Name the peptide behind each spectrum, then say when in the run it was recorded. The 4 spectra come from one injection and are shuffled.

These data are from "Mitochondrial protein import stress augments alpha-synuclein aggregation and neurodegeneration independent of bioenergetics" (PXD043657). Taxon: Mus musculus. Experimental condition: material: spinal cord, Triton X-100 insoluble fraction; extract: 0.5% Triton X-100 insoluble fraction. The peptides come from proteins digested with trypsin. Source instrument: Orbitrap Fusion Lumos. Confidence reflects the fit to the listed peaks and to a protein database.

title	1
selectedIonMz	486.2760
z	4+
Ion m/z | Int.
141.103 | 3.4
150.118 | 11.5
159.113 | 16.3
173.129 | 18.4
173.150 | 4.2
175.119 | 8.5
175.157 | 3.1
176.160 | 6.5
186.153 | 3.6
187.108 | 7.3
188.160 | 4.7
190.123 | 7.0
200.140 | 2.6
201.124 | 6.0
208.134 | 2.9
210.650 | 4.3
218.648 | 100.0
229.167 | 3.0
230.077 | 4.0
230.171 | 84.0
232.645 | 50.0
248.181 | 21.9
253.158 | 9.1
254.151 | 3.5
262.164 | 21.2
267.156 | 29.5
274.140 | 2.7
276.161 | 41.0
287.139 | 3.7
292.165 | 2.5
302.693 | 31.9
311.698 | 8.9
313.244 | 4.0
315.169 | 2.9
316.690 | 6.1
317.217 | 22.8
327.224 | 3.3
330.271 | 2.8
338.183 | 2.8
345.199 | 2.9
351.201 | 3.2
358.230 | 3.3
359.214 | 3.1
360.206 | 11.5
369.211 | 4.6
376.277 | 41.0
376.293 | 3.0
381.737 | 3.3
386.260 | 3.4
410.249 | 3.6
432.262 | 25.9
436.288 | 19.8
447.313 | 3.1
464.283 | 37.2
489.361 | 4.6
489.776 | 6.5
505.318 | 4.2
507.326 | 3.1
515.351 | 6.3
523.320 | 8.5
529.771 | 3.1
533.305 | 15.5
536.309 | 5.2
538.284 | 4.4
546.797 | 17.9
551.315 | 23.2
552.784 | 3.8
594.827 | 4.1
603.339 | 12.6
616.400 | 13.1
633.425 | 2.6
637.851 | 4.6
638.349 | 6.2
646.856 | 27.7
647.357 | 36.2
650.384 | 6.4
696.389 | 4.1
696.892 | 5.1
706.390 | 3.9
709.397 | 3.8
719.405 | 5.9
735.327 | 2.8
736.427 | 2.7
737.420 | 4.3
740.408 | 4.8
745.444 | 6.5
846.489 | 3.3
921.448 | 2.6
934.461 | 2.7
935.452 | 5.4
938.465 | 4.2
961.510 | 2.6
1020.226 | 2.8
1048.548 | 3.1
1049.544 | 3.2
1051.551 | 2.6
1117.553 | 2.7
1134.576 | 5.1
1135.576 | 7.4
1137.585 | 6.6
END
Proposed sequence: (+229.16)-PHSVSLNDTETRK(+229.16)
Chance of being right: 0.99
Could also be: n/a
Labelled peaks: 159.113: internal SV-CO | 173.129: internal SL-CO | 187.108: internal SV | 201.124: internal SL | 230.077: internal ND | 230.171: intact tag | 232.645: b(2)++ | 267.156: b(3)-H2O++ | 274.140: internal SVS | 276.161: b(3)++ | 315.169: internal SLN | 316.690: b(4)-H2O++ | 317.217: y(3)++ | 327.224: b(1) | 360.206: b(5)-H2O++ | 369.211: b(5)++ | 376.277: y(1) | 381.737: y(4)++ | 432.262: y(5)++ | 436.288: a(2) | 464.283: b(2) | 489.776: y(6)++ | 515.351: y(2)-NH3 | 523.320: a(3) | 533.305: b(3)-H2O | 538.284: y(7)-NH3++ | 546.797: y(7)++ | 551.315: b(3) | 594.827: y(8)-NH3++ | 603.339: y(8)++ | 616.400: y(3)-NH3 | 633.425: y(3) | 637.851: y(9)-H2O++ | 638.349: y(9)-H2O++ isotope | 646.856: y(9)++ | 647.357: y(9)++ isotope | 650.384: b(4) | 696.389: y(10)++ | 696.892: y(10)++ isotope | 719.405: b(5)-H2O | 737.420: b(5) | 745.444: y(4)-NH3 | 846.489: y(5)-NH3 | 961.510: y(6)-NH3
Recorded at 44.0 min

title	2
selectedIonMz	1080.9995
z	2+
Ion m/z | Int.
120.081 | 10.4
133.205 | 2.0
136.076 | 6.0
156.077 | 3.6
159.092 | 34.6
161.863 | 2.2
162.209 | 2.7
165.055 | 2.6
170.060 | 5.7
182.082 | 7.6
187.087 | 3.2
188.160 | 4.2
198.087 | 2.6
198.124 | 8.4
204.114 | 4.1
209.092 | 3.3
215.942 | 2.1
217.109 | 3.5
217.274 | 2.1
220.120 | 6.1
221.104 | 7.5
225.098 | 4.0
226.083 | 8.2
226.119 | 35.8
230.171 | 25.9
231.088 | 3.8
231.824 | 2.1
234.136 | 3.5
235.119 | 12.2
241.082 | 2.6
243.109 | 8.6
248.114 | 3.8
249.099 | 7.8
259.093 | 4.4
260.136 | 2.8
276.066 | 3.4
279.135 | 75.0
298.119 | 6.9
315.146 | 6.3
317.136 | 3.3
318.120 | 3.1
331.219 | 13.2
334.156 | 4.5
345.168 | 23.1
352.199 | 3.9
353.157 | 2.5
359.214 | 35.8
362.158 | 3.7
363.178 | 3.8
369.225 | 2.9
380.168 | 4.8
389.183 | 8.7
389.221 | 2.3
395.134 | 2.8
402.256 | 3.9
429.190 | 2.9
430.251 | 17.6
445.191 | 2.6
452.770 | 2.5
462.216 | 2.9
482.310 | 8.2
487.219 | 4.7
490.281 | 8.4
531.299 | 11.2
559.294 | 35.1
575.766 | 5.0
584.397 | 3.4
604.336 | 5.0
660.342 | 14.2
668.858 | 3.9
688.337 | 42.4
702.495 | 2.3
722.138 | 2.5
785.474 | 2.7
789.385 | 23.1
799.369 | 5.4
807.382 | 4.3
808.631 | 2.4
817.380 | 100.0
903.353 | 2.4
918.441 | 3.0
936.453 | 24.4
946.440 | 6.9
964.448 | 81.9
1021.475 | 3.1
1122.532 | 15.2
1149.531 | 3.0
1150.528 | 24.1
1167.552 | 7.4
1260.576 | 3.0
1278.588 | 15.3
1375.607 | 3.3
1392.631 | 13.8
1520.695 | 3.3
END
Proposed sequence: (+229.16)-EAEEEFWQNQHPQPY
Chance of being right: 0.99
Could also be: n/a
Labelled peaks: 120.081: Imm-F | 136.076: Imm-Y | 159.092: Imm-W | 182.082: y(1) | 198.124: internal PQ-CO | 226.119: internal PQ | 230.171: intact tag | 235.119: internal HP | 241.082: internal EE-H2O | 243.109: internal QN | 259.093: internal EE | 279.135: y(2) | 315.146: internal WQ | 331.219: a(1) | 334.156: internal FW | 359.214: b(1) | 363.178: internal QHP | 380.168: internal NQH | 389.183: y(3)-H2O | 402.256: a(2) | 429.190: internal WQN | 430.251: b(2) | 462.216: internal FWQ | 487.219: y(4)-NH3 | 531.299: a(3) | 559.294: b(3) | 660.342: a(4) | 688.337: b(4) | 789.385: a(5) | 799.369: b(5)-H2O | 817.380: b(5) | 936.453: a(6) | 946.440: b(6)-H2O | 964.448: b(6) | 1122.532: a(7) | 1150.528: b(7) | 1260.576: b(8)-H2O | 1278.588: b(8) | 1375.607: b(9)-NH3 | 1392.631: b(9) | 1520.695: b(10)
Recorded at 91.5 min

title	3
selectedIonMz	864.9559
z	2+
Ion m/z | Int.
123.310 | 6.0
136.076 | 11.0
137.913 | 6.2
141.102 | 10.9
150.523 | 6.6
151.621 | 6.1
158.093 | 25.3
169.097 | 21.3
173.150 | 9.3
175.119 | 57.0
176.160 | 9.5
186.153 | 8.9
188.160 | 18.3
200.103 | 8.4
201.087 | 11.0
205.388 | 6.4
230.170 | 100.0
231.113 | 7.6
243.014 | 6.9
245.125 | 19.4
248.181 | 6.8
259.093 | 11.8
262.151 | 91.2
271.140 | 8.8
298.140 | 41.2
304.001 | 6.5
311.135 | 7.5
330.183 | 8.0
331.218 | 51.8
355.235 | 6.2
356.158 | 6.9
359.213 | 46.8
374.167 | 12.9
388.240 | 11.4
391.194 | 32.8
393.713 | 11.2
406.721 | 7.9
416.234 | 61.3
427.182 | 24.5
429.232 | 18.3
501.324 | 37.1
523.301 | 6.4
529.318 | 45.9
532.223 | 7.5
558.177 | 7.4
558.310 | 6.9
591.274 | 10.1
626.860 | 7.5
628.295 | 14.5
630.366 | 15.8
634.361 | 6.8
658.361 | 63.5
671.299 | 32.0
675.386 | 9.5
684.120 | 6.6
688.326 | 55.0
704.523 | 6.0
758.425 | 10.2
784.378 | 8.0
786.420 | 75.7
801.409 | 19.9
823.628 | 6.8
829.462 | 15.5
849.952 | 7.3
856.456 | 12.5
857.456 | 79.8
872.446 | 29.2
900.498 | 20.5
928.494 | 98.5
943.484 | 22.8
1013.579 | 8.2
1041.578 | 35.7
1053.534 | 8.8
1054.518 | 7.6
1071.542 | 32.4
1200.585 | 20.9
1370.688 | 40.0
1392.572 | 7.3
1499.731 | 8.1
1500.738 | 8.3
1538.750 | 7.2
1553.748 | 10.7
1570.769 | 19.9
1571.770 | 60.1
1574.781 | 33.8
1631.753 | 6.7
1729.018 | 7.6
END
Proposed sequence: (+229.16)-EGLEQAALPAEESR
Chance of being right: 0.99
Could also be: n/a
Labelled peaks: 141.102: internal PA-CO | 158.093: y(1)-NH3 | 169.097: internal PA | 175.119: y(1) | 200.103: internal QA | 201.087: internal AE | 230.170: intact tag | 245.125: y(2)-NH3 | 259.093: internal EE | 262.151: y(2) | 271.140: internal QAA | 298.140: internal PAE | 331.218: a(1) | 359.213: b(1) | 374.167: y(3)-NH3 | 388.240: a(2) | 391.194: y(3) | 416.234: b(2) | 427.182: internal PAEE | 501.324: a(3) | 529.318: b(3) | 591.274: y(5) | 630.366: a(4) | 658.361: b(4) | 671.299: y(6)-NH3 | 688.326: y(6) | 758.425: a(5) | 784.378: y(7)-NH3 | 786.420: b(5) | 801.409: y(7) | 829.462: a(6) | 857.456: b(6) | 872.446: y(8) | 900.498: a(7) | 928.494: b(7) | 943.484: y(9) | 1013.579: a(8) | 1041.578: b(8) | 1053.534: y(10)-H2O | 1054.518: y(10)-NH3 | 1071.542: y(10) | 1200.585: y(11) | 1370.688: y(13)
Recorded at 76.4 min

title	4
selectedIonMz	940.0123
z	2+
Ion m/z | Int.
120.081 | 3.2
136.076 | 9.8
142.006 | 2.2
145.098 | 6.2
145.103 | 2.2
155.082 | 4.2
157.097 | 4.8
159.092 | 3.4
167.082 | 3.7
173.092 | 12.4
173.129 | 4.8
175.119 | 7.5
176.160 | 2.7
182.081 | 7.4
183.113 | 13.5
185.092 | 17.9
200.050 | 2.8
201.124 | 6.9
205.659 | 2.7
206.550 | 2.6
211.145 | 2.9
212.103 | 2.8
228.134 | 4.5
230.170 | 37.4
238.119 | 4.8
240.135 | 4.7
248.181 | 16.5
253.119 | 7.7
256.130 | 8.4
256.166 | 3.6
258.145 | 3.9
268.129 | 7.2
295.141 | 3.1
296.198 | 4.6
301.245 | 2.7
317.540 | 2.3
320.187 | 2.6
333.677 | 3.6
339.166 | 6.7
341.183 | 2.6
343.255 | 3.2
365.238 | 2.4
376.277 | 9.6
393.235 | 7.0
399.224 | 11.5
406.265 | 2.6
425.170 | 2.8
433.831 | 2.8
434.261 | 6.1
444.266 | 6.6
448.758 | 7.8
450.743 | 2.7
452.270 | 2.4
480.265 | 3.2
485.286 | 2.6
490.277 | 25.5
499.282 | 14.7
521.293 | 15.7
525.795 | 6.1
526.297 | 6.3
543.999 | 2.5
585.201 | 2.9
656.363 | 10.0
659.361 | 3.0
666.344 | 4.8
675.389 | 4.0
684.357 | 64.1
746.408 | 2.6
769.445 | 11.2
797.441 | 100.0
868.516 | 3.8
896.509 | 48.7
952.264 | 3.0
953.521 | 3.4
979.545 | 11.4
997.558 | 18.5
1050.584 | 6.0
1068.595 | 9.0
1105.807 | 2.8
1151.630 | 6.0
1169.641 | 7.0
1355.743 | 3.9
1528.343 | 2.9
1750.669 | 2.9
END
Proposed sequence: (+229.16)-GFSYLVTATTTVGVAY
Chance of being right: 0.99
Could also be: n/a
Labelled peaks: 120.081: Imm-F | 136.076: Imm-Y | 145.098: internal TA-CO | 155.082: internal TA-H2O | 157.097: internal VG | 173.092: internal TA | 173.129: internal VT-CO | 182.081: y(1) | 183.113: internal VT-H2O | 201.124: internal VT | 228.134: internal GVA | 230.170: intact tag | 240.135: internal TVG-H2O | 253.119: y(2) | 256.166: internal VGV | 258.145: internal TVG | 406.265: a(2) | 434.261: b(2) | 521.293: b(3) | 656.363: a(4) | 666.344: b(4)-H2O | 684.357: b(4) | 769.445: a(5) | 797.441: b(5) | 868.516: a(6) | 896.509: b(6) | 979.545: b(7)-H2O | 997.558: b(7) | 1050.584: b(8)-H2O | 1068.595: b(8) | 1151.630: b(9)-H2O | 1169.641: b(9)
Recorded at 119.1 min